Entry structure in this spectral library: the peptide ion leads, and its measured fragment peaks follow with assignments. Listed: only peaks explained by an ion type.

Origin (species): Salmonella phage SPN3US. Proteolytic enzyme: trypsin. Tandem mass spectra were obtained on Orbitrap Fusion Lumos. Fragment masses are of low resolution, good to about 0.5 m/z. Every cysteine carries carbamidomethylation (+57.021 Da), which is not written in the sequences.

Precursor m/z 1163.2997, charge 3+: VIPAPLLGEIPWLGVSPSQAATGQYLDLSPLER
175.16 256 y1
185.13 297 a2
213.18 179 b2
304.22 103 y2
310.33 105 b3
381.29 102 b4
400.23 124 y3-NH3
497.31 111 y4-NH3
514.33 999 y4
515.31 280 y4 M+1
553.28 158 y9 2+
591.41 130 b6
601.31 870 y5
602.34 296 y5 M+1
714.40 547 y6
715.45 227 y6 M+1
829.45 489 y7
830.43 200 y7 M+1
890.52 313 b9
891.57 197 b9 M+1
923.70 184 y17 2+
942.49 361 y8
943.52 215 y8 M+1
1003.62 316 b10
1004.58 212 b10 M+1
1105.50 259 y9
1106.52 186 y9 M+1
1290.59 189 y11
1391.58 111 y12
Reliability: near certain, 99%

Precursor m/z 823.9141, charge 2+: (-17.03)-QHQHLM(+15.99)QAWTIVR
175.16 480 y1
221.19 167 a2
249.23 516 b2
274.26 172 y2
349.27 170 a3
377.21 742 b3
471.39 152 y4-NH3
486.24 410 a4
488.42 288 y4
514.25 999 b4
515.22 145 b4 M+1
599.47 233 a5
627.31 369 b5
635.90 294 y10 2+
674.52 267 y5
699.91 146 y11 2+
745.42 453 y6
774.54 286 b6
815.29 300 prec-H2O 2+
873.49 331 y7
1020.49 277 y8
1133.69 195 y9
Reliability: near certain, 99%

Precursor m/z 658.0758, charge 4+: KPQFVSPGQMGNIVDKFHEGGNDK
104.09 181 immonium M
129.13 334 y1-H2O
147.12 127 y1
226.26 337 b2
244.14 152 y2-H2O
485.57 168 b9 2+
490.18 271 y5
501.24 187 b4
516.39 160 y9 2+
600.41 386 b5
619.38 316 y6
620.30 146 y6 M+1
669.44 249 b6-H2O
680.10 348 y12 2+
687.47 963 b6
688.41 458 b6 M+1
737.02 202 y13 2+
756.39 323 y7
765.72 999 y14 2+
766.45 424 b7-H2O
767.40 133 b7-H2O M+1
831.03 283 y15 2+
841.53 243 b8
842.55 157 b8 M+1
903.54 168 y8
923.79 190 y17 2+
969.55 304 b9
Reliability: near certain, 99%

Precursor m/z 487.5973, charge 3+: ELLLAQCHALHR
110.22 41 immonium H
175.26 176 y1
215.23 330 a2
225.20 57 b2-H2O
243.25 132 b2
312.28 83 y2
317.32 50 y5 2+
338.28 96 b3-H2O
356.31 41 b3
397.40 130 y6 2+
425.37 80 y3
461.33 111 y7 2+
469.37 53 b4
479.34 85 y4-NH3
496.81 999 y8 2+
553.44 568 y9 2+
609.95 258 y10 2+
633.36 155 y5
793.40 179 y6
794.39 57 y6 M+1
921.50 56 y7
992.51 65 y8
Reliability: near certain, 99%

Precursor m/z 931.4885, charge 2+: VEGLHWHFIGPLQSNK
110.11 308 immonium H
120.09 271 immonium F
129.09 757 y1-H2O
147.15 473 y1
159.11 318 immonium W
229.15 281 b2
244.17 271 y2-NH3
261.12 305 y2
330.23 268 y3-H2O
722.47 323 b6
743.54 438 y7
859.41 386 b7
922.69 999 prec-H2O 2+
1119.67 277 b9
Reliability: near certain, 99%

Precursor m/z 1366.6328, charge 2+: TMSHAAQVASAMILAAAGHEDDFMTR
110.10 340 immonium H
175.16 178 y1
429.35 215 a4
439.13 265 b4-H2O
457.30 467 b4
458.24 180 b4 M+1
500.27 300 a5
510.36 142 b5-H2O
528.22 971 b5
529.03 285 b5 M+1
554.20 798 y4
571.26 175 a6
581.34 172 b6-H2O
599.24 715 b6
600.26 272 b6 M+1
669.41 477 y5
670.34 169 y5 M+1
709.29 231 b7-H2O
727.39 999 b7
728.31 390 b7 M+1
784.34 162 y6
798.44 161 a8
809.44 219 b8-NH3
826.46 737 b8
879.46 139 b9-H2O
897.40 354 b9
913.34 187 y7
914.41 130 y7 M+1
967.51 153 b10-NH3
1037.48 200 b11-H2O
1050.32 150 y8
1055.52 149 b11
1107.51 388 y9
1108.63 217 y9 M+1
1178.47 142 y10
1250.66 248 y24 2+
1320.52 164 y12
1321.59 145 y12 M+1
Reliability: near certain, 99%